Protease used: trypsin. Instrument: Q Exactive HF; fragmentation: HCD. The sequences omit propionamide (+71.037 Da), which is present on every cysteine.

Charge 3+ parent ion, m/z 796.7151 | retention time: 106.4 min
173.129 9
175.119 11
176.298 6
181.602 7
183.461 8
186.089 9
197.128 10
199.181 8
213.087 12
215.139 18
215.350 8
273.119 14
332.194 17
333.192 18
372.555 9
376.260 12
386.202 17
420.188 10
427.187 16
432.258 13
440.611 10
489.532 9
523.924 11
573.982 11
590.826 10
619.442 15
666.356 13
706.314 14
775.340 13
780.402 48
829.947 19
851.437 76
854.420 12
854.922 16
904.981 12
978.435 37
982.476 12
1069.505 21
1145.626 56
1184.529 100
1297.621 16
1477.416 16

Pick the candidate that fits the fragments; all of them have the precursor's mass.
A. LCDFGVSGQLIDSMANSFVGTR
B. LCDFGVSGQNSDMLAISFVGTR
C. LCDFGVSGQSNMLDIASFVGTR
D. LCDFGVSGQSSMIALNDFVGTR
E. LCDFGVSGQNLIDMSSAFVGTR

It is A, LCDFGVSGQLIDSMANSFVGTR. Count the b and y ions that match: 12 for A, 6 for B, 6 for C, 5 for D and 5 for E.

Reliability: secure
Marked peaks: y1 (175.12), y3 (333.19), y4 (432.26), y6 (666.36), y7 (780.40), y8 (851.44), y9 (982.48), y10 (1069.51), y11 (1184.53), y12 (1297.62), b6 (706.31), b9 (978.44), b7-18 (775.34), internal GQ (186.09), internal SGQ (273.12), internal SGQL (386.20), internal ANSF (420.19)